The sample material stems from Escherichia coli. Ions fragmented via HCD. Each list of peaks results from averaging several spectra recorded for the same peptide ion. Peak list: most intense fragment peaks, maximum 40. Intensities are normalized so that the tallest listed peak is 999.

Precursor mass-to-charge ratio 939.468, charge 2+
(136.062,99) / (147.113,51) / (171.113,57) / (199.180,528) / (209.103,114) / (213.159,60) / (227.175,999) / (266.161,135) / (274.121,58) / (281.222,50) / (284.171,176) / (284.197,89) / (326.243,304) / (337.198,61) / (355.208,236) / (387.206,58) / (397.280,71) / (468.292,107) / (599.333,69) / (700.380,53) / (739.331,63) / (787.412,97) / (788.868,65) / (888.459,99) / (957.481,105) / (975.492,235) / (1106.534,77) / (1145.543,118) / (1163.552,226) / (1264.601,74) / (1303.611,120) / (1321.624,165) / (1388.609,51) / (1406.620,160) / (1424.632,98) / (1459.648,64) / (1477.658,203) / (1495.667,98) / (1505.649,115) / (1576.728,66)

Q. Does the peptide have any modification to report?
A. Yes, namely carbamidomethylation on C5.

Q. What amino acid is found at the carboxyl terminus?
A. K, lysine.

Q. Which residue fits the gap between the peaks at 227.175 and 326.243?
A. It works out to 99.068, which fits valine (V) (residue mass 99.068).

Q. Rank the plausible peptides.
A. ILVAC[+57.0215]GTGMSTSTMIAHK
Match probability: 0.99
Competing matches: none found

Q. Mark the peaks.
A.
ion	m/z
y1	147.113
y2	284.171
y3	355.208
y4	468.292
y5	599.333
y6	700.380
y7	787.412
y8	888.459
y9	975.492
y10	1106.534
y11	1163.552
y12	1264.601
y13	1321.624
b2	227.175
b3	326.243
b4	397.280
y2-H2O	266.161
y3-H2O	337.198
y9-H2O	957.481
y11-H2O	1145.543
y13-H2O	1303.611
a2	199.180
internal VA	171.113
internal AH	209.103
internal LV	213.159
internal LVA	284.197